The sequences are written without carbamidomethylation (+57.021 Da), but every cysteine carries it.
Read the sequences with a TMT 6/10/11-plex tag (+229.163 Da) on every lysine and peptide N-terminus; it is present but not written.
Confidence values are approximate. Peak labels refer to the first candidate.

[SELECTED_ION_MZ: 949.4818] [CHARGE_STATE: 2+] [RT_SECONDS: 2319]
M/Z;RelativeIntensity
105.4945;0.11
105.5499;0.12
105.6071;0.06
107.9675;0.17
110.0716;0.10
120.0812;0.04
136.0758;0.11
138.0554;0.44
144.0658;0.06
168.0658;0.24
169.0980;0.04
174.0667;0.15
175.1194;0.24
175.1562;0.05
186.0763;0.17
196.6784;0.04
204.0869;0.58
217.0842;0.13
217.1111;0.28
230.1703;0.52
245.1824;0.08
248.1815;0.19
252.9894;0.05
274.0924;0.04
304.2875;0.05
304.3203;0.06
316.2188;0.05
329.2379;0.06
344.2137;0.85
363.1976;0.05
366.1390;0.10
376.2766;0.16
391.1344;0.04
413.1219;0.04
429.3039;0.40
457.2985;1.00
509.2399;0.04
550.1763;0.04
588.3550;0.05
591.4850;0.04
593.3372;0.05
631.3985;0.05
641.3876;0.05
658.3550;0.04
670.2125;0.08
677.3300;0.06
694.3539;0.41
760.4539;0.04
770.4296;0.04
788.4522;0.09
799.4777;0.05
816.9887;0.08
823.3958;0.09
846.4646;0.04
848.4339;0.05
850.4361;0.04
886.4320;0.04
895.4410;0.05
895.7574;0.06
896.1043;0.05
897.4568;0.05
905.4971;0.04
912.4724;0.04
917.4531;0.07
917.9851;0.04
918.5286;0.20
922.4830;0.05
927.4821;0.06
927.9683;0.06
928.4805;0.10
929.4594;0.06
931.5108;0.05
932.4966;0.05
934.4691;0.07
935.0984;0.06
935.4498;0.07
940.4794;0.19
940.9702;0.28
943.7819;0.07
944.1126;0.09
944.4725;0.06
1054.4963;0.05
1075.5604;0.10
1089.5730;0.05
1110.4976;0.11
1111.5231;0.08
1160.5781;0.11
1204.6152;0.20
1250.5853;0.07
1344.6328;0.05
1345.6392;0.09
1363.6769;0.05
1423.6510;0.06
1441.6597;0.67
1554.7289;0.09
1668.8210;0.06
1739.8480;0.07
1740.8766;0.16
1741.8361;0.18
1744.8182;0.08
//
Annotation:
| m/z | ion |
|---|---|
| 120.0812 | imm F |
| 136.0758 | imm Y |
| 169.0980 | internal PA |
| 175.1194 | y1+ |
| 230.1703 | cleaved tag |
| 316.2188 | a1+ |
| 344.2137 | b1+ |
| 363.1976 | y3+ |
| 429.3039 | a2+ |
| 457.2985 | b2+ |
| 509.2399 | y4-NH3+ |
| 641.3876 | b4+ |
| 677.3300 | y6-NH3+ |
| 694.3539 | y6+ |
| 760.4539 | a5+ |
| 770.4296 | b5-H2O+ |
| 788.4522 | b5+ |
| 823.3958 | y7+ |
| 940.4794 | precursor-H2O++ |
| 940.9702 | precursor-NH3++ |
| 1075.5604 | b8+ |
| 1110.4976 | y10+ |
| 1204.6152 | b9+ |
| 1423.6510 | y13-H2O+ |
| 1441.6597 | y13+ |
| 1554.7289 | y14+ |
Peptide call: NLPSFGTEEPAYSTR
Certainty: almost certain, 99%
PTMs: only the fixed ones
Monoisotopic mass: 1896.9420 Da
Error: +3.7 ppm
Matched intensity: 46%
Cleavages seen: 8 of 14
Protein's organism: Rattus norvegicus
Measured neutral mass: 1896.949 Da

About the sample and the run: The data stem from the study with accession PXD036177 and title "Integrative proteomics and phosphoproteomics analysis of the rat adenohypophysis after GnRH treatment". Species sampled: Rattus norvegicus. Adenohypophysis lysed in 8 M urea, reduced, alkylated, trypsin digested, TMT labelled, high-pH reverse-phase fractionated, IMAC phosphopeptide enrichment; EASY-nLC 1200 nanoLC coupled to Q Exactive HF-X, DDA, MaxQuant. The sample: material: adenohypophysis; multiplexed conditions: negative control and GnRH (gonadorelin) treated. Protease used: trypsin. Fragmentation was carried out by HCD.